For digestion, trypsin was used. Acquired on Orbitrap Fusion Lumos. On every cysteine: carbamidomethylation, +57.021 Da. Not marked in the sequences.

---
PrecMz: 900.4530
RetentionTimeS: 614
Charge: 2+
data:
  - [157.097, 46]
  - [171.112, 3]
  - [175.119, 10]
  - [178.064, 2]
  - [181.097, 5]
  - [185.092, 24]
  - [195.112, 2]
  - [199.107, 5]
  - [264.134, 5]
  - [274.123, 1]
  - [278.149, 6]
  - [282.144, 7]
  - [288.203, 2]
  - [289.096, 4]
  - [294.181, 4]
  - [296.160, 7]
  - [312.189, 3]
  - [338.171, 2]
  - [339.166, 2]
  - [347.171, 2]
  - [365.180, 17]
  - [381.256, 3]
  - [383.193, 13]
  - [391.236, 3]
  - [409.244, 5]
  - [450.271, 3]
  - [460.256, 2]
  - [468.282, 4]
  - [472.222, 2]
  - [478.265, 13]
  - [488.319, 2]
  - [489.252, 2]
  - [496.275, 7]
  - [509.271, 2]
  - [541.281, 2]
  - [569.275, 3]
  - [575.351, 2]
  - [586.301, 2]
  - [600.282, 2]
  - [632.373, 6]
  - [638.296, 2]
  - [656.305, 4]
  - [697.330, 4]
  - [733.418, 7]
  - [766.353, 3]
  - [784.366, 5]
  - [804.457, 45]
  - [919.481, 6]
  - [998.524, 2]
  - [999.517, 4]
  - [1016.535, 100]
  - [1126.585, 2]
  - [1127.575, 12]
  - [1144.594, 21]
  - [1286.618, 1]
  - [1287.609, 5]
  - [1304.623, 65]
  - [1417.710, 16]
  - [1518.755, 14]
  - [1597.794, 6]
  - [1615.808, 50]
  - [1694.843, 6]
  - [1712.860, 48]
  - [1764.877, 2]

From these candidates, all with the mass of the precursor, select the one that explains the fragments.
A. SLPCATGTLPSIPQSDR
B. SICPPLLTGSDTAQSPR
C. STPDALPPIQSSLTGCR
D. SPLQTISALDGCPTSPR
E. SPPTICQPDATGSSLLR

The answer is E, SPPTICQPDATGSSLLR.

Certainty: 99%
Labelled peaks: 175.119 is y1, 288.203 is y2, 488.319 is y4, 575.351 is y5, 632.373 is y6, 733.418 is y7, 804.457 is y8, 919.481 is y9, 1016.535 is y10, 1144.594 is y11, 1304.623 is y12, 1417.710 is y13, 1518.755 is y14, 1615.808 is y15, 1712.860 is y16, 185.092 is b2, 282.144 is b3, 383.193 is b4, 496.275 is b5, 656.305 is b6, 784.366 is b7, 998.524 is y10-H2O, 999.517 is y10-NH3, 1126.585 is y11-H2O, 1127.575 is y11-NH3, 1286.618 is y12-H2O, 1287.609 is y12-NH3, 1597.794 is y15-H2O, 1694.843 is y16-H2O, 264.134 is b3-H2O, 365.180 is b4-H2O, 478.265 is b5-H2O, 638.296 is b6-H2O, 766.353 is b7-H2O, 157.097 is a2, 468.282 is a5, 171.112 is internal PT-CO, 181.097 is internal PT-H2O, 195.112 is internal PP, 199.107 is internal PT, 274.123 is internal IC, 278.149 is internal PPT-H2O, 289.096 is internal CQ, 294.181 is internal PTI-H2O, 296.160 is internal PPT, 312.189 is internal PTI, 409.244 is internal PPTI, 472.222 is internal PTIC, 569.275 is internal PPTIC, 600.282 is internal PTICQ, 697.330 is internal PPTICQ